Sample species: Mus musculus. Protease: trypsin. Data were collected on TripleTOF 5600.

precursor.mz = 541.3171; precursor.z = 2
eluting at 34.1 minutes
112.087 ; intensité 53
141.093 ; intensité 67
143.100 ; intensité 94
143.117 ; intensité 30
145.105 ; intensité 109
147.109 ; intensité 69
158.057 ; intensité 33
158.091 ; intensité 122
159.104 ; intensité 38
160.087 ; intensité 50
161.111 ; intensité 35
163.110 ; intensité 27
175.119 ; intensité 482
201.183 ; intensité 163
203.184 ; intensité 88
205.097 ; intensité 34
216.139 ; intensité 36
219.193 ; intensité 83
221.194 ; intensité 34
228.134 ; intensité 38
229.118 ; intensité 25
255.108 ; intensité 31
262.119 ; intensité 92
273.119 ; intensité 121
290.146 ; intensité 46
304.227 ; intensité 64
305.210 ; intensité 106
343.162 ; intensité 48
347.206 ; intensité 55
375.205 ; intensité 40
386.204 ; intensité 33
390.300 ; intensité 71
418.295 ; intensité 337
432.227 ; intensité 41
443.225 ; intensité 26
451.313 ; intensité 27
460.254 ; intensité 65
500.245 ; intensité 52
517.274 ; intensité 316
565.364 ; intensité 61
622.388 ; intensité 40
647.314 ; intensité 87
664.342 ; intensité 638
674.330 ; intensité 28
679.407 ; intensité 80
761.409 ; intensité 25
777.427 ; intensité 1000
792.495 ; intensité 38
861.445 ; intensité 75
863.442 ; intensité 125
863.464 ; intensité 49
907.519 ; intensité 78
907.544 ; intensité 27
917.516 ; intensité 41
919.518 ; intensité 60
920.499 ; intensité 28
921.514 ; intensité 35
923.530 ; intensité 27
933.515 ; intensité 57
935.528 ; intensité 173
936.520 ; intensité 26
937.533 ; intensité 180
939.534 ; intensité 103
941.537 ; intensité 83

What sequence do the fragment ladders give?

Given a precursor m/z of 541.3171 and a charge of 2+, the neutral mass equals 1080.620 Da.

Beginning at water plus a proton (19.018), read the y ions from the C-terminus:
y1 175.119: +156.101 = R
y2 290.146: +115.027 = D
y4 460.254: +170.108 = a gap (could be A + V, or G + L/I, in either order)
y5 517.274: +57.020 = G
y6 664.342: +147.068 = F
Last y -> MH+ (whole peptide): 417.28 = L/I with the terminal +304.21

b ladder from the N-terminus, baseline proton = 1.007:
b1 418.295: +417.288 = L/I with the terminal +304.21
b2 565.364: +147.069 = F
b3 622.388: +57.024 = G
b4 679.407: +57.019 = G
b5 792.495: +113.088 = L/I
b6 907.519: +115.024 = D
Whole peptide (MH+, less water) minus the last b ion: 156.10 = R

The peptide in the match is (itraq8)-IFGGLDR, at 1080.623 Da by calculation. The masses do not tell L from I, so that choice is not read from the ladders.

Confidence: high
Annotation: 175.119 y(1), 290.146 y(2), 460.254 y(4), 517.274 y(5), 664.342 y(6), 418.295 b(1), 565.364 b(2), 622.388 b(3), 679.407 b(4), 792.495 b(5), 907.519 b(6), 158.091 y(1)-NH3, 273.119 y(2)-NH3, 386.204 y(3)-NH3, 443.225 y(4)-NH3, 500.245 y(5)-NH3, 647.314 y(6)-NH3, 390.300 a(1), 205.097 int(FG), 228.134 int(GGL), 229.118 int(LD), 262.119 int(FGG), 343.162 int(GGLD), 375.205 int(FGGL), 112.087 R-NH3 immonium